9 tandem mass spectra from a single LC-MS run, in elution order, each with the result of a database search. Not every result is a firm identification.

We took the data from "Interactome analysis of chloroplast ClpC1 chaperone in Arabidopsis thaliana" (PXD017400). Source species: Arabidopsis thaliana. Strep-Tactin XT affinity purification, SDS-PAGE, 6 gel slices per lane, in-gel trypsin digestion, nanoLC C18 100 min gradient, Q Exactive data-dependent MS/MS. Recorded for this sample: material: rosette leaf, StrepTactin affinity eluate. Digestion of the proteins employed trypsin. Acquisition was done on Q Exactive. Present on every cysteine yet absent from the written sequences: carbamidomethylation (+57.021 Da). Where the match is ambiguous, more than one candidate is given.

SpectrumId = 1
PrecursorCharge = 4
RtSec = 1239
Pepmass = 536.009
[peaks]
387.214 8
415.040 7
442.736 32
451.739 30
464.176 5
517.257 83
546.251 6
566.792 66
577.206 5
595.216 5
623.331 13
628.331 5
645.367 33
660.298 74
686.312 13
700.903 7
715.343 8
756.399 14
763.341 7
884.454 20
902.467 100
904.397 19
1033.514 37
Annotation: nothing assigned
Interpretation: no peptide assigned

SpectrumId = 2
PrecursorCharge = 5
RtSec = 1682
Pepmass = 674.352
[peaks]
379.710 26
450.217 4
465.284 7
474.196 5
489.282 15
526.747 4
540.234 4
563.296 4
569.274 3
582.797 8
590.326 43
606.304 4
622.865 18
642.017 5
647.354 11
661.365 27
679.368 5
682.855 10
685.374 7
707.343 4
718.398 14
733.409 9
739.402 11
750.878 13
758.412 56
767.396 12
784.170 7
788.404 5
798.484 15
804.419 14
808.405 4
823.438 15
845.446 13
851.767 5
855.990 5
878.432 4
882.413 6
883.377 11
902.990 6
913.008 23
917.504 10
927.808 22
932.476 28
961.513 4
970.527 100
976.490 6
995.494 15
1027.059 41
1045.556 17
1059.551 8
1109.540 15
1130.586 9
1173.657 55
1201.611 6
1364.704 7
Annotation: 379.710 [y7²⁺] | 489.282 [y4] | 590.326 [y5] | 661.365 [y6] | 682.855 [b12²⁺] | 718.398 [b6] | 758.412 [y7] | 845.446 [y8] | 932.476 [y9] | 1045.556 [y10] | 1173.657 [y11] | 1364.704 [b12]
Interpretation: (+42.01)-IITHPNFNGNTLDNDIM(+15.99)LIKLSSPATLNSR
Est. probability: 70%
Also possible: IITHPNFNGNTLDNDIM(+15.99)LIK(+42.01)LSSPATLNSR - 20%

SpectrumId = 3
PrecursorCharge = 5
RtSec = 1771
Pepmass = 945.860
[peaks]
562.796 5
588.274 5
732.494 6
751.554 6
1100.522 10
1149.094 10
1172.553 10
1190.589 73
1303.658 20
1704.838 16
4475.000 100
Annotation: 588.274 [y5-NH3] | 1190.589 [y10] | 1704.838 [y14]
Interpretation: TTGGQVYCYYPFSALSDPPKLYNDLK(+42.01)WNITRPQGFEAVMR
Est. probability: 45%
Also possible: TTGGQVYCYYPFSALSDPPK(+42.01)LYNDLKWNITRPQGFEAVMR - 5%; (+42.01)-TTGGQVYCYYPFSALSDPPKLYNDLKWNITRPQGFEAVMR - 5%; other - 45%

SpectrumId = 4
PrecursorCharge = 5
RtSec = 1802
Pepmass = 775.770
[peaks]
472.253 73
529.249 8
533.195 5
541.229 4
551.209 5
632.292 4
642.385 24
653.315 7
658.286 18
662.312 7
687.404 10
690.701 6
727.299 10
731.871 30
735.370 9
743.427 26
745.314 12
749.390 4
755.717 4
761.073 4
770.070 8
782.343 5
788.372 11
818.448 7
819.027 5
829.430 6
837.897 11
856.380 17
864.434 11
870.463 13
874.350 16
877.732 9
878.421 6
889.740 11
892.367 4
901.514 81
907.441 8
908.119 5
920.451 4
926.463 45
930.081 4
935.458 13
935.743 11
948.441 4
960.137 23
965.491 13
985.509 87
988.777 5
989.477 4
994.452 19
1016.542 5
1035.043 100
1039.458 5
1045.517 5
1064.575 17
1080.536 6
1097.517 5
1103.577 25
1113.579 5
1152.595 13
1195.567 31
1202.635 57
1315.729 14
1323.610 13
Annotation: nothing assigned
Interpretation: unknown

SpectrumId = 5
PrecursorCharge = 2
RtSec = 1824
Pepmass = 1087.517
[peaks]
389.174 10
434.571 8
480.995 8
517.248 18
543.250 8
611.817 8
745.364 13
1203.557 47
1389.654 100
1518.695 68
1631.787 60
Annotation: 517.248 [y5] | 543.250 [b5] | 745.364 [y7] | 1203.557 [y11] | 1389.654 [y13] | 1518.695 [y14] | 1631.787 [y15]
Interpretation: NADIELESVTDEIIDNNGGR
Est. probability: 90%

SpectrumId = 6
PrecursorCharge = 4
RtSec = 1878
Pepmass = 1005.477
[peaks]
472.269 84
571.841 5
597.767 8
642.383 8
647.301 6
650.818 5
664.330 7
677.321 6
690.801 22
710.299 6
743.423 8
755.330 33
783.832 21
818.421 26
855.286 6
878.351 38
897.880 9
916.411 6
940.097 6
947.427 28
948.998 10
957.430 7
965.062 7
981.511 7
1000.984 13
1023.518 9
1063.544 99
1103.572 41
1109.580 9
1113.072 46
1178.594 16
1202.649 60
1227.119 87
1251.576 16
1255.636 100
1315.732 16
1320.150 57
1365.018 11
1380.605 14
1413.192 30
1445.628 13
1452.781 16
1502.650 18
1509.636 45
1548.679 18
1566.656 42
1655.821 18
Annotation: 472.269 [y4] | 597.767 [b11²⁺] | 642.383 [y6] | 677.321 [b6] | 690.801 [b13²⁺] | 743.423 [y7] | 755.330 [b14²⁺] | 783.832 [b15²⁺] | 818.421 [y22³⁺] | 897.880 [b17²⁺] | 947.427 [b18²⁺] | 1000.984 [p-H2O⁴⁺] | 1063.544 [y19²⁺] | 1103.572 [y10] | 1113.072 [y20²⁺] | 1178.594 [y21²⁺] | 1202.649 [y11] | 1227.119 [y22²⁺] | 1255.636 [y23²⁺] | 1315.732 [y12] | 1320.150 [y24²⁺] | 1380.605 [b13] | 1413.192 [y26²⁺] | 1452.781 [y13] | 1502.650 [b15-CH4SO] | 1509.636 [b14] | 1566.656 [b15]
Interpretation: GKEM(+15.99)SKAESETGEEGPMVTESDIQHIVSSWTGIPVEK
Est. probability: 90%

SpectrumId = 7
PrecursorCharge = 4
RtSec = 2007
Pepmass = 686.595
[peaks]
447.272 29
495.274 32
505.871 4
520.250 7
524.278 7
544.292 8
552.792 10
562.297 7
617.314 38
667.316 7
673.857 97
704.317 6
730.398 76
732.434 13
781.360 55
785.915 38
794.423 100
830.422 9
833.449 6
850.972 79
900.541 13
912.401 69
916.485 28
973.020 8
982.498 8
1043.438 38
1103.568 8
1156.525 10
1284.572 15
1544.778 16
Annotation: 447.272 [y4] | 495.274 [y9²⁺] | 520.250 [b5] | 544.292 [y5-H2O] | 552.792 [y10²⁺] | 562.297 [y5] | 617.314 [y11²⁺] | 667.316 [b6] | 673.857 [y12²⁺] | 730.398 [y13²⁺] | 781.360 [b7] | 785.915 [y14-NH3²⁺] | 794.423 [y14²⁺] | 850.972 [y15²⁺] | 912.401 [b8] | 916.485 [y16²⁺] | 1043.438 [b9] | 1103.568 [y19-H2O²⁺] | 1156.525 [b10] | 1284.572 [b11]
Interpretation: AHPDVFNMMLQILEDGRLTDSKGR
Est. probability: 99%

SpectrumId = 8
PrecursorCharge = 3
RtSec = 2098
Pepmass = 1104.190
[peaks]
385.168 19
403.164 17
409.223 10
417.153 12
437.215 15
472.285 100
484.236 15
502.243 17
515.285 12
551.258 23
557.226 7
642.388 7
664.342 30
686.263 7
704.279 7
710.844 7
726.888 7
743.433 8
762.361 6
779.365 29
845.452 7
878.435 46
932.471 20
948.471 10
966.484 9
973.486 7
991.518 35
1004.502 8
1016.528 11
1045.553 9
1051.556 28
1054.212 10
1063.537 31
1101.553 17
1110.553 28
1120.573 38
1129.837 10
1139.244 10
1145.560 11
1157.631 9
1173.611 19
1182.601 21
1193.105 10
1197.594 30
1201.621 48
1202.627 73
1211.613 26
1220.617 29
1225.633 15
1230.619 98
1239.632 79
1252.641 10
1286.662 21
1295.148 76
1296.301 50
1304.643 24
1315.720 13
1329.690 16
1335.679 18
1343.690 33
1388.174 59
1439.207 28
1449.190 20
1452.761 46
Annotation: nothing assigned
Interpretation: unknown

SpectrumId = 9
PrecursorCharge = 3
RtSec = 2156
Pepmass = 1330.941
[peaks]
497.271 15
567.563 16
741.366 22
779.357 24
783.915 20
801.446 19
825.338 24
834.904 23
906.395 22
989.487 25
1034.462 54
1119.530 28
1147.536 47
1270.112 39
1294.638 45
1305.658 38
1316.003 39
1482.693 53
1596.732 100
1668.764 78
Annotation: 497.271 [b5-H2O] | 741.366 [b7-NH3] | 906.395 [y7] | 1034.462 [y8] | 1147.536 [y9] | 1482.693 [y12] | 1596.732 [y13]
Interpretation: LSNTVGWSATSGQVDNWVYEEANSTFIQDEEMLNR
Est. probability: 60%
Also possible: other - 40%